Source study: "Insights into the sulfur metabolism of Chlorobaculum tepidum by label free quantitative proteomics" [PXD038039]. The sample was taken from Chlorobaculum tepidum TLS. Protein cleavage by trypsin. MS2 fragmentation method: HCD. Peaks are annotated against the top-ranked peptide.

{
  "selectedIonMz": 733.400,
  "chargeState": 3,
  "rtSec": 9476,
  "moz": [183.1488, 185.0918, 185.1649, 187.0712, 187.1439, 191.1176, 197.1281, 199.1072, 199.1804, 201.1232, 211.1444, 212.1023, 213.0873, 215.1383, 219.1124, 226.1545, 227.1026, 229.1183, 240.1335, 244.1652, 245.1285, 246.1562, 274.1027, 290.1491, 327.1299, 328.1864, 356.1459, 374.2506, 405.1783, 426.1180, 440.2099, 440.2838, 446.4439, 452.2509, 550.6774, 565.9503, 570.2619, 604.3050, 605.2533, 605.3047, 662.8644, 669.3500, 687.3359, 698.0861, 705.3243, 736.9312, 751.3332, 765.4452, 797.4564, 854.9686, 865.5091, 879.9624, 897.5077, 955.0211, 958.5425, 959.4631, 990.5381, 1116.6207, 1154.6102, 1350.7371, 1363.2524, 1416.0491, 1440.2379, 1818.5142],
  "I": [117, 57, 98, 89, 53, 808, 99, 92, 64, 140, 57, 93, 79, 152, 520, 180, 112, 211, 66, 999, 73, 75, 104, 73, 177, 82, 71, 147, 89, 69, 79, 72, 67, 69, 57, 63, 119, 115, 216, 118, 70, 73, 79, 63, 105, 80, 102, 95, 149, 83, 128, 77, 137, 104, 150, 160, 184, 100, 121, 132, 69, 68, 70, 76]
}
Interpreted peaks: 244.1652 is y2, 440.2838 is y4, 662.8644 is y11^2+, 797.4564 is y14^2+, 897.5077 is y16^2+, 955.0211 is y17^2+, 990.5381 is y18^2+, 219.1124 is b2, 290.1491 is b3, 405.1783 is b4, 879.9624 is b16^2+, 226.1545 is y2-H2O, 765.4452 is y14-CH4SO^2+, 865.5091 is y16-CH4SO^2+, 958.5425 is y18-CH4SO^2+, 191.1176 is a2, 185.0918 is int PS, 187.0712 is int AD, 197.1281 is int PV, 201.1232 is int SL, 245.1285 is int FP, 274.1027 is int ADS
Top candidate: AFADSLGLVM[Oxidation]HRPSLFPVPK [very likely, 90%]
Modified residues: oxidation on M10
Formula: C102H160N26O26S
Calculated monoisotopic mass: 2197.1718 Da
Matched intensity: 52%
Cleavages seen: 7 of 19
Source protein: TIGR01777 family protein (CT0131, Q8KG37)
Location: 245-264
Species: Chlorobaculum tepidum
Measured neutral mass: 2197.178 Da